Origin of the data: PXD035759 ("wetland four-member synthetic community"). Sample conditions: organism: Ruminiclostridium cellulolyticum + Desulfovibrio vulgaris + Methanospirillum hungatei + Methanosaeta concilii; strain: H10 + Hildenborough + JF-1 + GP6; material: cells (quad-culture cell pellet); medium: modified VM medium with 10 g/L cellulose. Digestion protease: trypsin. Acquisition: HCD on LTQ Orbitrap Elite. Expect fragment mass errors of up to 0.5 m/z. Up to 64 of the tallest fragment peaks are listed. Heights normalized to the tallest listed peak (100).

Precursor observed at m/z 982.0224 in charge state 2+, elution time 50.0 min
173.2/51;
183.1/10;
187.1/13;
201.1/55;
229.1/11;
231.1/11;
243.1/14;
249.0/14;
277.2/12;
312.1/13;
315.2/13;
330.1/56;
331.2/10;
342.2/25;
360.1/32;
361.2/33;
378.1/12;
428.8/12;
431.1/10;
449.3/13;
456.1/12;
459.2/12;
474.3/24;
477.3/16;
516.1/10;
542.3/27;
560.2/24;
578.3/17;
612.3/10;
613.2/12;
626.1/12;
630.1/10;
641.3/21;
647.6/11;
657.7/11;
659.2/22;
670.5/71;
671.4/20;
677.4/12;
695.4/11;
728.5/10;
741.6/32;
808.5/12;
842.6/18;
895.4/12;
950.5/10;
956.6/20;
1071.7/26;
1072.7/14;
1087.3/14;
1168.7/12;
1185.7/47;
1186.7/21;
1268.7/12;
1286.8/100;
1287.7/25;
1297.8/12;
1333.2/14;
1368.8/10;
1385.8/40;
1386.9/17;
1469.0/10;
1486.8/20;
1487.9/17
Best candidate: TVEFTVTNDNTAPVLTLK
Conf.: 99%
Modifications: none; Precursor mass error: -0.4 ppm; Backbone bonds with an ion: 13 of 17; Measured neutral mass: 1962.030 Da; Stretches of unproven order: T1-V2, P13-V14, T16-K18
Fragment annotation:
173.2/51 a2;
183.1/10 b2-18;
187.1/13 unassigned;
201.1/55 b2;
229.1/11 unassigned;
231.1/11 unassigned;
243.1/14 unassigned;
249.0/14 unassigned;
277.2/12 unassigned;
312.1/13 b3-18;
315.2/13 unassigned;
330.1/56 b3;
331.2/10 unassigned;
342.2/25 unassigned;
360.1/32 unassigned;
361.2/33 y3;
378.1/12 unassigned;
428.8/12 unassigned;
431.1/10 unassigned;
449.3/13 a4;
456.1/12 unassigned;
459.2/12 b4-18;
474.3/24 y4;
477.3/16 b4;
516.1/10 unassigned;
542.3/27 unassigned;
560.2/24 b5-18;
578.3/17 b5;
612.3/10 unassigned;
613.2/12 unassigned;
626.1/12 unassigned;
630.1/10 unassigned;
641.3/21 unassigned;
647.6/11 unassigned;
657.7/11 unassigned;
659.2/22 unassigned;
670.5/71 y6;
671.4/20 y6 M+1;
677.4/12 b6;
695.4/11 unassigned;
728.5/10 unassigned;
741.6/32 y7;
808.5/12 unassigned;
842.6/18 y8;
895.4/12 unassigned;
950.5/10 unassigned;
956.6/20 y9;
1071.7/26 y10;
1072.7/14 y10 M+1;
1087.3/14 unassigned;
1168.7/12 unassigned;
1185.7/47 y11;
1186.7/21 y11 M+1;
1268.7/12 unassigned;
1286.8/100 y12;
1287.7/25 y12 M+1;
1297.8/12 unassigned;
1333.2/14 unassigned;
1368.8/10 unassigned;
1385.8/40 y13;
1386.9/17 y13 M+1;
1469.0/10 unassigned;
1486.8/20 y14;
1487.9/17 y14 M+1